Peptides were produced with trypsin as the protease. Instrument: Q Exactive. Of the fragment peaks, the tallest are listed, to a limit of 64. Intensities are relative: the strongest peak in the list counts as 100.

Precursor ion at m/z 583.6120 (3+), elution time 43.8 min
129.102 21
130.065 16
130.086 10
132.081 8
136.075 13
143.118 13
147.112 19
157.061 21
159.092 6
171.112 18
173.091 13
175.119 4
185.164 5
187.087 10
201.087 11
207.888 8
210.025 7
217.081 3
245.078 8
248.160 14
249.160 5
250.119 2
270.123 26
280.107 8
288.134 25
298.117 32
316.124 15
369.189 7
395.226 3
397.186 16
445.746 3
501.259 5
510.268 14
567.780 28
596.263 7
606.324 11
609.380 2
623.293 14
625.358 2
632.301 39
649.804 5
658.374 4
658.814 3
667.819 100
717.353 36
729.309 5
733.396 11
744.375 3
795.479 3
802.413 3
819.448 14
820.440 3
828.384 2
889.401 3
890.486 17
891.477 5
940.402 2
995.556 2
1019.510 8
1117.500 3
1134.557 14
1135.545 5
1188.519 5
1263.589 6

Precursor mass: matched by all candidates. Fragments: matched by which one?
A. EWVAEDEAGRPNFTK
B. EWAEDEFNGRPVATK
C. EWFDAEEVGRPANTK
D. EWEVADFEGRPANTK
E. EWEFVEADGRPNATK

Answer: A
Counting the matched b and y ions gives 15 for A, 4 for B, 4 for C, 8 for D and 4 for E.

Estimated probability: 99%
Identified fragments: 147.11 = y1, 248.16 = y2, 395.23 = y3, 606.32 = y5, 819.45 = y7, 890.49 = y8, 445.75 = y8++, 510.27 = y9++, 1134.56 = y10, 567.78 = y10++, 1263.59 = y11, 632.30 = y11++, 667.82 = y12++, 717.35 = y13++, 316.12 = b2, 129.10 = y1-H2O, 130.09 = y1-NH3, 802.41 = y7-NH3, 501.26 = y9-H2O++, 623.29 = y11-H2O++, 658.81 = y12-H2O++, 298.12 = b2-H2O, 397.19 = b3-H2O, 288.13 = a2, 143.12 = int(VA-CO), 171.11 = int(VA), 173.09 = int(AE-CO), 201.09 = int(AE), 217.08 = int(ED-CO), 245.08 = int(ED), 159.09 = imm W